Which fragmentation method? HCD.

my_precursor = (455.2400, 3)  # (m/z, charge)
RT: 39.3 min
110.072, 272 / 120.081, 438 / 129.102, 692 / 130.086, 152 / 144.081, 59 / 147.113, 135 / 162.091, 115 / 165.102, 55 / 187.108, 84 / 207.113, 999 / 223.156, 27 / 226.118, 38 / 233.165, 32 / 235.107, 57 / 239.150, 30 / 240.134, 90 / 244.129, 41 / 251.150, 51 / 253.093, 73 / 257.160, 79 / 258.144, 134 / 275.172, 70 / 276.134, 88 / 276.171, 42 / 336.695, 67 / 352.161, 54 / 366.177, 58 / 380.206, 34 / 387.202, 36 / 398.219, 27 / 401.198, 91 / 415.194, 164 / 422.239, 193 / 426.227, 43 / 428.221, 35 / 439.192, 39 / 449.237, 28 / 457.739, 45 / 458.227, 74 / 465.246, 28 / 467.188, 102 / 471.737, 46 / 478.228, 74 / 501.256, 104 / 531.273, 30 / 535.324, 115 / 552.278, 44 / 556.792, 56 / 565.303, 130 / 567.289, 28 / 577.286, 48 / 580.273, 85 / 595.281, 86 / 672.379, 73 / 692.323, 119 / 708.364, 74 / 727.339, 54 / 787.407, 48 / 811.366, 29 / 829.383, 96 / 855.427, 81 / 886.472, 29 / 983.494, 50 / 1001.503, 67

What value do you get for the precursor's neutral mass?
1362.698 Da, i.e. (m/z − 1.00728) × 3.

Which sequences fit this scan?
SFKDVDHLFQK
Conf.: 0.99

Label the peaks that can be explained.
110.072 immonium H, 120.081 immonium F, 129.102 y1-H2O, 130.086 y1-NH3, 147.113 y1, 207.113 a2, 223.156 int HL-CO, 235.107 b2, 244.129 int KD, 251.150 int HL, 253.093 int DH, 257.160 y2-H2O, 258.144 y2-NH3, 275.172 y2, 276.134 int FQ, 276.171 int FK, 336.695 y5^2, 352.161 int VDH, 366.177 int DHL, 398.219 int HLF, 415.194 b7^2, 422.239 y3, 426.227 y10^3, 449.237 parent-H2O^3, 458.227 int KDVD, 465.246 int VDHL, 467.188 int DVDH, 471.737 b8^2, 478.228 b4, 501.256 y8^2, 535.324 y4, 556.792 y9-NH3^2, 565.303 y9^2, 672.379 y5, 692.323 b6, 787.407 y6, 811.366 b7-H2O, 829.383 b7, 886.472 y7, 983.494 y8-H2O, 1001.503 y8